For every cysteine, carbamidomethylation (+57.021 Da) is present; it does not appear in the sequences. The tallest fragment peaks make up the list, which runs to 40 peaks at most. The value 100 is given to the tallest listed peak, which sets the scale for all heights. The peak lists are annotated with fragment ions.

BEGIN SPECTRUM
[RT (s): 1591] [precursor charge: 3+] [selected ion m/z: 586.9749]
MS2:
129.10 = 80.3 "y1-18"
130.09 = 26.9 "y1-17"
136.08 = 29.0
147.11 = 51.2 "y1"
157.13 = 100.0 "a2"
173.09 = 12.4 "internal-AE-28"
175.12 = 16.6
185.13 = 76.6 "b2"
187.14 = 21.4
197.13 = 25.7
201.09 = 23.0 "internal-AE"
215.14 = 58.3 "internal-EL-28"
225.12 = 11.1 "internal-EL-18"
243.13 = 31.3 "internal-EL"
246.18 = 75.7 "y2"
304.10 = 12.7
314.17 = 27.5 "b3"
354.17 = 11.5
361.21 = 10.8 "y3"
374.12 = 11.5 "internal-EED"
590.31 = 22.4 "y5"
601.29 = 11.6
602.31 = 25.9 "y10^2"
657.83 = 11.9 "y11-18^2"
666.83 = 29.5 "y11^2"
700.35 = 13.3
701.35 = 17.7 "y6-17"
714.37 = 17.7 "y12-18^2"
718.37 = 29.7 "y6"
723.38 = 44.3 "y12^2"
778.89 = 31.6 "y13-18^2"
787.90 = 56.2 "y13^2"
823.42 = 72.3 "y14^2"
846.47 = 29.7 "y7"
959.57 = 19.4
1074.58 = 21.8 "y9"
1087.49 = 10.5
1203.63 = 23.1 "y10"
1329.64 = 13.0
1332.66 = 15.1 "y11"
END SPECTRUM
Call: LAELEEDLKQTQDVK
Match probability: 99%
Formula: C75H127N19O29
Intensity explained: 85%
Bond coverage: 12 of 14
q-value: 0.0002
Measured neutral mass: 1757.903 Da
Stretches of unproven order: D7-L8, T11-Q12

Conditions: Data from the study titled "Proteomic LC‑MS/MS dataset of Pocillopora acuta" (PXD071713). This one is from Pocillopora acuta. The study asks which coral proteins change at the onset of metamorphosis, from swimming planula to the metamorphosis-committed settler (stage 4). Pools of larvae from distinct brooding Pocillopora acuta parent colonies were sampled at both stages to consider maternal carry-over effects. Experimental condition: material: whole larvae (pool of 10); time: stage 4 settler. Protease: trypsin. Spectra from Q Exactive HF, fragmentation method HCD.